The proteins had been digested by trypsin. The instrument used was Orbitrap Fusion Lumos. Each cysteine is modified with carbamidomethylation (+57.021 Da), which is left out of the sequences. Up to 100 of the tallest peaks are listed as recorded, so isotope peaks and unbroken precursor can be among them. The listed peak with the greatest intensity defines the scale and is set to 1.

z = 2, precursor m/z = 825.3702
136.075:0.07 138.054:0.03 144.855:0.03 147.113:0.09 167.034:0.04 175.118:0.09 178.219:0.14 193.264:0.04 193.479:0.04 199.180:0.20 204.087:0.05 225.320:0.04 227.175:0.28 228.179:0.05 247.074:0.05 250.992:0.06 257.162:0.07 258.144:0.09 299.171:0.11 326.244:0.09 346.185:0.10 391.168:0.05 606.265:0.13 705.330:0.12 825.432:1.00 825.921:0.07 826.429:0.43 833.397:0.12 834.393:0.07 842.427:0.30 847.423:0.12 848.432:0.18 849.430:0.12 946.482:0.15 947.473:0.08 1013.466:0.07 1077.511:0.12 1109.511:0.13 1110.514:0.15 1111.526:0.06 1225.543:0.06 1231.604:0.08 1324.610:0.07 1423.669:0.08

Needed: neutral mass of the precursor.
1648.726 Da, calculated as (m/z − 1.00728) × 2.

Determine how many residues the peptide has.
Its length is 15 residues.

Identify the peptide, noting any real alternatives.
DGTGNQMLQVMENGR, probability 0.99

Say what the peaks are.
y1 = 175.12; y3 = 346.19; y5 = 606.27; y6 = 705.33; y7 = 833.40; y8 = 946.48; y9 = 1077.51; y7 iso1 = 834.39

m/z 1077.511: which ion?
The signal at m/z 1077.511 corresponds to y9, namely the last 9 residues (MLQVMENGR), charge 1+.

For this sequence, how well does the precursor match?
The calculated m/z is 825.3721, so the error is -2.4 ppm.

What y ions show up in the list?
y1, y3, y5, y6, y7, y8 and y9.

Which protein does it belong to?
Intermembrane lipid transfer protein VPS13A (VPS13A, Q96RL7), residues 3055 to 3069.